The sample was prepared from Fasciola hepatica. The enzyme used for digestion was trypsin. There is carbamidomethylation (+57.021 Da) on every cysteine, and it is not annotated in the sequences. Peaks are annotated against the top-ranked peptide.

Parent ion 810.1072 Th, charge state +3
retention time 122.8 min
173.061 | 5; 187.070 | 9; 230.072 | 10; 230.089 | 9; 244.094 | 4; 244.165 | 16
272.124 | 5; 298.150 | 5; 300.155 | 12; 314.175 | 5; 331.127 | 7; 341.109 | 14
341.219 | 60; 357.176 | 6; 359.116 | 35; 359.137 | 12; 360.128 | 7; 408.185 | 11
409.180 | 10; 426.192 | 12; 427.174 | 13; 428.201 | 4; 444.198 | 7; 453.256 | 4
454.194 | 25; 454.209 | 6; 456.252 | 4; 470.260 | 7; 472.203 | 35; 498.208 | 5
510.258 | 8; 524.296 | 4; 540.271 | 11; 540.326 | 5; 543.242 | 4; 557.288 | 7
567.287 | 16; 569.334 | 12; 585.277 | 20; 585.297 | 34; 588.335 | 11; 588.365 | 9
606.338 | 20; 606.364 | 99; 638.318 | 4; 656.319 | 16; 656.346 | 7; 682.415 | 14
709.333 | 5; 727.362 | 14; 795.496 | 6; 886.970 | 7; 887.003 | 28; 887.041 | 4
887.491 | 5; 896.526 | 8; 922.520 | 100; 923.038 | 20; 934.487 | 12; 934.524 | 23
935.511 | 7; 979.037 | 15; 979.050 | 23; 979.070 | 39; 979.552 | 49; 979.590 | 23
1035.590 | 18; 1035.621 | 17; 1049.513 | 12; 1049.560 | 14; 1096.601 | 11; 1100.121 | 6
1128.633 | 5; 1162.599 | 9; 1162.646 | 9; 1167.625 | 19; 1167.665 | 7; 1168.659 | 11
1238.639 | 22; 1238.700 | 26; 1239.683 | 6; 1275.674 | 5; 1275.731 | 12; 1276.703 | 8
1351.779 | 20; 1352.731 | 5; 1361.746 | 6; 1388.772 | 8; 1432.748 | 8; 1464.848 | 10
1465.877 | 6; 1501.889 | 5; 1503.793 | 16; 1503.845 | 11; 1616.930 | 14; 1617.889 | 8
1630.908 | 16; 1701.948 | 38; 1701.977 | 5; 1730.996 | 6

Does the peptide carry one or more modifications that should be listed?
No modifications to list.

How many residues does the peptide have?
The peptide has 24 residues.

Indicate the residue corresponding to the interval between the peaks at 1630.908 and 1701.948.
Difference 71.040, in line with alanine (A) (residue mass 71.037).

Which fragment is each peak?
y(2) +PK at 244.165; y(3) +P at 341.219; y(6) +PPA at 606.364; y(9) +GRD at 934.524; y(11) +LD at 1162.599; y(12) +L at 1275.731; y(13) +L at 1388.772; y(14) +L at 1501.889; y(15) +E at 1630.908; y(16) +A at 1701.948; y(17)++ +A at 887.003; y(18)++ +A at 922.520; y(19)++ +L at 979.050; y(20)++ +L at 1035.590; y(21)++ +E at 1100.121; y(22)++ +G at 1128.633; b(4) at 359.116; b(5) +L at 472.203; b(6) +L at 585.297; b(7) +A at 656.319; b(8) +A at 727.362; b(4)-H2O at 341.109; b(5)-H2O at 454.194; b(6)-H2O at 567.287; b(7)-H2O at 638.318; b(14)-H2O at 1361.746; a(6) at 557.288; internal GE at 187.070; internal GGE at 244.094; internal AAE at 272.124; internal GEL at 300.155; internal GGEL at 357.176; y(19)++ isotope at 979.552

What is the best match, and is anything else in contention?
#1 DGGELLAAAELLLLDGRDPPAPPK | 99%